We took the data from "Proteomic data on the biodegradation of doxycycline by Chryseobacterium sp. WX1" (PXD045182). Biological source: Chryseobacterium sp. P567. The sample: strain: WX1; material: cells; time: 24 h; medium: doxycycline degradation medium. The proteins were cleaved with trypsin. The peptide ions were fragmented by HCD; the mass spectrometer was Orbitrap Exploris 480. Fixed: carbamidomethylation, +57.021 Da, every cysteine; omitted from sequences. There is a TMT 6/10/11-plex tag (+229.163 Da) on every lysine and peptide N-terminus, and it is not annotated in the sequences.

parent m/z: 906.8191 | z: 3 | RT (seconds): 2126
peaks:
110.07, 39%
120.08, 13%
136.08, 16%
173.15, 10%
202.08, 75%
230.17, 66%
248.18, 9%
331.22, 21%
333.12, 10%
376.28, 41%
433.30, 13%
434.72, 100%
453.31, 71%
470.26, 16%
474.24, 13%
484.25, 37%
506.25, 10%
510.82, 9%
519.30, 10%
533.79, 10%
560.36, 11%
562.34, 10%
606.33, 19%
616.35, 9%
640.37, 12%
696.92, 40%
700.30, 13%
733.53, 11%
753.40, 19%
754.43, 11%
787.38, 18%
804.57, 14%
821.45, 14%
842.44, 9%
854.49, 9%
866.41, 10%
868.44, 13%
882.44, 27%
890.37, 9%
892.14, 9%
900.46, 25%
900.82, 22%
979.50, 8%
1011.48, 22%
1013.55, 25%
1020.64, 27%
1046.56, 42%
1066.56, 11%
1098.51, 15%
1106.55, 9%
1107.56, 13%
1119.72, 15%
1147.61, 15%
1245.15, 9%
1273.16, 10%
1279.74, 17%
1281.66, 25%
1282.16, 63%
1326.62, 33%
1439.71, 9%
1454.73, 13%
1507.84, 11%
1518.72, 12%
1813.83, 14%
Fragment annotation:
376.28,y1
733.53,y2
804.57,y3
453.31,y4^2+
1020.64,y5
510.82,y5^2+
1119.72,y6
560.36,y6^2+
1279.74,y7
640.37,y7^2+
696.92,y8^2+
1507.84,y9
754.43,y9^2+
854.49,y11^2+
331.22,b1
519.30,b3
606.33,b4
753.40,b5
882.44,b6
1011.48,b7
1098.51,b8
1326.62,b10
1439.71,b11
1813.83,b14
900.82,prec-H2O^3+
120.08,Imm-F
230.17,tag ion
Best hit: TSTSFEESLDLCVDTAKK (confident, 99%)
Modifications: only the fixed ones
Calculated monoisotopic mass: 2717.4402 Da
Error: -1.7 ppm
Source protein: Ribosome-associated translation inhibitor RaiA (EG352_12395, A0A1Z3W4Y5)
Precursor neutral mass: 2717.435 Da
Stretches of unproven order: S2-T3